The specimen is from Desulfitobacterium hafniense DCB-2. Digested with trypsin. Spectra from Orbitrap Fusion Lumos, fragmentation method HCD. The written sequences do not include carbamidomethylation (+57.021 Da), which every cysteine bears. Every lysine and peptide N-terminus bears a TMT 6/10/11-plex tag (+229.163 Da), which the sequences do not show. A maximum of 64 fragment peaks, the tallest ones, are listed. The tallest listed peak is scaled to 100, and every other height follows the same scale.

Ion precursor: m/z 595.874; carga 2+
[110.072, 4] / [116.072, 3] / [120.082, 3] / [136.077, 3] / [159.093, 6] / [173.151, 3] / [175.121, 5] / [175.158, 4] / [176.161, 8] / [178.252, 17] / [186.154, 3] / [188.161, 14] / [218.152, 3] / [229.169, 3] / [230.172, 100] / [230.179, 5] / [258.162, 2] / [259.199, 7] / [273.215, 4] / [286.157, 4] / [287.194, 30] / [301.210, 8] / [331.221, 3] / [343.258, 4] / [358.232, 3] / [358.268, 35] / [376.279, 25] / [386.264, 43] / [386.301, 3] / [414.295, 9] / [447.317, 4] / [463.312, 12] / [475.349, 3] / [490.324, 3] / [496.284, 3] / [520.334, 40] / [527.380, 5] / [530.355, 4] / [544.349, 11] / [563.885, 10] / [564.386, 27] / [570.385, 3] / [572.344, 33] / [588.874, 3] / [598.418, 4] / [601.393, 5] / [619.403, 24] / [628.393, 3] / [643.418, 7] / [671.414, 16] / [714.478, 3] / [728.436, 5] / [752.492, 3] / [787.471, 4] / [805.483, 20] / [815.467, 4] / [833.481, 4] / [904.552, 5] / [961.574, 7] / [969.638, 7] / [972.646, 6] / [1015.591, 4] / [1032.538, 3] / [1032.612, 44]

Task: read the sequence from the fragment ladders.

The precursor is at m/z 595.874, its charge is 2+, and its neutral mass is 1189.733 Da.

y series (read from the C-terminus; start 19.018, water plus a proton):
y1 376.279: +357.261 = K(+229.16)
y2 463.312: +87.033 = S
y3 520.334: +57.022 = G
y4 619.403: +99.069 = V
y5 805.483: +186.080 = W
y6 904.552: +99.069 = V
Step from the last y ion to MH+: 286.19 = G with the terminal +229.16

The b series is read from the N-terminus and starts from a proton (1.007):
b1 287.194: +286.187 = G with the terminal +229.16
b2 386.264: +99.070 = V
b3 572.344: +186.080 = W
b4 671.414: +99.070 = V
b5 728.436: +57.022 = G
b6 815.467: +87.031 = S
Delta mass, final b ion to full peptide (MH+ minus water): 357.26 = K(+229.16)

The peptide that matches is GVWVGSK, with a calculated mass of 1189.722 Da.

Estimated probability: 99%
Fragment ions: 159.093 W immonium, 230.172 cleaved tag, 258.162 internal VW-CO, 259.199 a1, 286.157 internal VW, 287.194 b1, 358.268 a2, 376.279 y1, 386.264 b2, 463.312 y2, 520.334 y3, 544.349 a3, 572.344 b3, 601.393 y4-H2O, 619.403 y4, 643.418 a4, 671.414 b4, 728.436 b5, 787.471 y5-H2O, 805.483 y5, 815.467 b6, 904.552 y6